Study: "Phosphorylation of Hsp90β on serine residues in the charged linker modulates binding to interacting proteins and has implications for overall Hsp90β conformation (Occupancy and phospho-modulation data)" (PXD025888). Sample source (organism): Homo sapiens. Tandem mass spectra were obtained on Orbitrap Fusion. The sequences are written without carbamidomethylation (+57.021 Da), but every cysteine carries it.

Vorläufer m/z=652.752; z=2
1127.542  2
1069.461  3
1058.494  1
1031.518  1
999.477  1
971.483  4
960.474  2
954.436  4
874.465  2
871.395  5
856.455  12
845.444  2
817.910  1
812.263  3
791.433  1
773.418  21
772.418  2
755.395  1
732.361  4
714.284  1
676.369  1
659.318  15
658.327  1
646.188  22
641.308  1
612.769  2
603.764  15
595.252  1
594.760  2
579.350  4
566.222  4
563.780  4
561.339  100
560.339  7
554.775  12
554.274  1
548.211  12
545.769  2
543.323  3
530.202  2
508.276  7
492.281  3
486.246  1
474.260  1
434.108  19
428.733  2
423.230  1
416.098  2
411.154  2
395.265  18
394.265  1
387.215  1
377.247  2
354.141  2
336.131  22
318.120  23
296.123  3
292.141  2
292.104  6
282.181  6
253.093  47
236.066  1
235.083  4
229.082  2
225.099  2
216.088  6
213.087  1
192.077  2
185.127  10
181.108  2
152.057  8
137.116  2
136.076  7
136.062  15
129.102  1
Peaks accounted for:
mz,ion
185.127,y1+
395.265,y3+
659.318,y5+
871.395,y7+
253.093,b2+
434.108,b3+
646.188,b5+
561.339,y5-H3PO4+
641.308,y5-H2O+
676.369,y6-H3PO4+
773.418,y7-H3PO4+
387.215,y7-H3PO4++
954.436,y8-H3PO4+
1069.461,y9-H3PO4+
235.083,b2-H2O+
336.131,b3-H3PO4+
416.098,b3-H2O+
548.211,b5-H3PO4+
812.263,b7-H3PO4+
225.099,a2+
603.764,precursor-H3PO4++
213.087,int. PD
Peptide candidates:
1) HDT(+79.97)PDPS(+79.97)PLR(+10.01) [99%]
Chemical formula: C42[13C]6H77N11[15N]4O23P2
Bonds covered: 5 of 9
Residues the ladder does not order: H1-D2, P4-D5, P6-S7, P8-L9